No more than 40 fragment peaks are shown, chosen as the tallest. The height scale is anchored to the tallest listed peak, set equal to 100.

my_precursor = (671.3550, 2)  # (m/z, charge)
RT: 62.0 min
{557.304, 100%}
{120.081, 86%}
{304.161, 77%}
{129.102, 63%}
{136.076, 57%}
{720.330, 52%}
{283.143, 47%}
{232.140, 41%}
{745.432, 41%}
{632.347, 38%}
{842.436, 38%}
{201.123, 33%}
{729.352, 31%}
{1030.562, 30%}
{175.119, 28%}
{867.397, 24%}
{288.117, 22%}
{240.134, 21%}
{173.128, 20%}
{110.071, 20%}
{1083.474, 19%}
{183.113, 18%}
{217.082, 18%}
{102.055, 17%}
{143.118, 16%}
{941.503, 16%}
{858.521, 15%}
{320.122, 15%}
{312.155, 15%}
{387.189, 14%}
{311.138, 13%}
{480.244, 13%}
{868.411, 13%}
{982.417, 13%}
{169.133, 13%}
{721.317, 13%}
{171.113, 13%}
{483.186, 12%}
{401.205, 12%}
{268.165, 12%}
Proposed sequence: LSEAVLGDPLDGR
Posterior probability: 99%
Competing matches: none
Molecular formula: C57H96N16O21 | Calculated monoisotopic mass: 1340.6936 Da | Error: +1.4 ppm | Bonds covered: 7 of 12 | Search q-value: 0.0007 | Measured neutral mass: 1340.695 Da
Fragment ions:
| m/z | ion |
|---|---|
| 102.055 | Imm-E |
| 173.128 | a2 |
| 175.119 | y1 |
| 183.113 | b2-H2O |
| 201.123 | b2 |
| 232.140 | y2 |
| 288.117 | int. SEA |
| 312.155 | b3-H2O |
| 387.189 | int. SEAV |
| 401.205 | b4 |
| 557.304 | y5 |
| 729.352 | y7 |
| 842.436 | y8 |
| 941.503 | y9 |

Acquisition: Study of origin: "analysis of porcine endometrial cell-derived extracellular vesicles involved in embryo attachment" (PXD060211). The specimen is from Sus scrofa domesticus. Conditions of this sample: strain: primary endometrial cells; material: extracellular vesicles from cell culture medium; medium: DMEM without fetal bovine serum. Digest: trypsin. Measurements were performed with Q Exactive as the instrument.